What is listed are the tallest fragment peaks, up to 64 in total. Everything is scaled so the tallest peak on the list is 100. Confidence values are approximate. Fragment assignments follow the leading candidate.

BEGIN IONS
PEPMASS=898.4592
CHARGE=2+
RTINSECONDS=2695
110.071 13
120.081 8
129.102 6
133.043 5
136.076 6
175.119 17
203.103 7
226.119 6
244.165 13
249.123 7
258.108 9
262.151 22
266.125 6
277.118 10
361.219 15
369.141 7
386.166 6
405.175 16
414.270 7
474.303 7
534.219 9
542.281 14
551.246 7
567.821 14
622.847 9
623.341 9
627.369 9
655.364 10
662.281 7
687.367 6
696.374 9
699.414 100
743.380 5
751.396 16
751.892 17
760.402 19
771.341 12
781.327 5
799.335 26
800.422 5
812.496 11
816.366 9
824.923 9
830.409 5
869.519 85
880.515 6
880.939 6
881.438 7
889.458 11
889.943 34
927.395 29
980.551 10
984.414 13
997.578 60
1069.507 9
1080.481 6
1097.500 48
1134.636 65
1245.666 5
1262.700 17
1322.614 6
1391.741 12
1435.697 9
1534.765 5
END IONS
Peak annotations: 175.119 [y1], 262.151 [y2], 361.219 [y3], 474.303 [y4], 699.414 [y6], 812.496 [y7], 869.519 [y8], 997.578 [y9], 1134.636 [y10], 567.821 [y10++], 1262.700 [y11], 1391.741 [y12], 696.374 [y12++], 760.402 [y13++], 824.923 [y14++], 277.118 [b2], 405.175 [b3], 534.219 [b4], 662.281 [b5], 799.335 [b6], 927.395 [b7], 984.414 [b8], 1097.500 [b9], 1322.614 [b11], 1435.697 [b12], 1534.765 [b13], 980.551 [y9-NH3], 1245.666 [y11-NH3], 622.847 [y11-H2O++], 623.341 [y11-NH3++], 687.367 [y12-H2O++], 751.396 [y13-H2O++], 751.892 [y13-NH3++], 781.327 [b6-H2O], 1080.481 [b9-NH3], 249.123 [a2], 771.341 [a6], 1069.507 [a9], 889.458 [precursor-H2O++], 889.943 [precursor-NH3++], 226.119 [internal PQ], 258.108 [internal EQ], 266.125 [internal QH], 386.166 [internal QEQ], 110.071 [immonium H], 120.081 [immonium F]
First choice: FEQEQHQGLPQIVSR
Match confidence: 0.99
Modifications: none; Molecular formula: C78H122N24O25; Calculated mass: 1794.9013 Da; Intensity explained: 86%; Bonds covered: 13 of 14; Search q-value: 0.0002; Cleavage: one end was not made by the enzyme

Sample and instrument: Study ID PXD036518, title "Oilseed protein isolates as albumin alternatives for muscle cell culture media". Sample conditions: organism: Brassica napus; material: rapeseed protein isolate; extract: alkaline extraction, acid precipitation, soluble at pH 7.2, ultrafiltration 3 kDa. Enzyme: trypsin. The measurements used Orbitrap Exploris 480 as the mass spectrometer and HCD for fragmentation.